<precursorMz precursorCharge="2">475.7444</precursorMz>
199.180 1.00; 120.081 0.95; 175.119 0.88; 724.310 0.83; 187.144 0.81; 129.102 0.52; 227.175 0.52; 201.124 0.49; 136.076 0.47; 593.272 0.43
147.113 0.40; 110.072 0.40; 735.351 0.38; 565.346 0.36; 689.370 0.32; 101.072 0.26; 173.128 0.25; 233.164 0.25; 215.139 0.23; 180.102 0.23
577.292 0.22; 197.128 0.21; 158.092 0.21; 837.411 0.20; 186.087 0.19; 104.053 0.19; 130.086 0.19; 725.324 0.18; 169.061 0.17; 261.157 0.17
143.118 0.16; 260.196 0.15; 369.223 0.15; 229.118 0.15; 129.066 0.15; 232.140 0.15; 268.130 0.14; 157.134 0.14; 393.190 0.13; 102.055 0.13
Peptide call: LLMAEMSR
How sure: firm
Mods: none
Formula: C39H71N11O12S2
Theoretical neutral mass: 949.4725 Da
Share of listed intensity explained: 32%
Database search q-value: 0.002
Protein match: Vinculin (VCL, P18206)
Neutral mass: 949.474 Da
Termini: one end was not made by the enzyme
Assignments: a2 (199.180); y1 (175.119); y6 (724.310); b2 (227.175); y5 (593.272); y1-NH3 (158.092); Imm-M (104.053); y3 (393.190); Imm-E (102.055)

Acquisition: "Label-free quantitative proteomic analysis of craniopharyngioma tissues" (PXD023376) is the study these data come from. Taxon: Homo sapiens. Conditions of this sample: material: tumor tissue; clinical group: adamantinomatous craniopharyngioma. Protein digestion was performed with trypsin. Instrument: Q Exactive Plus, HCD.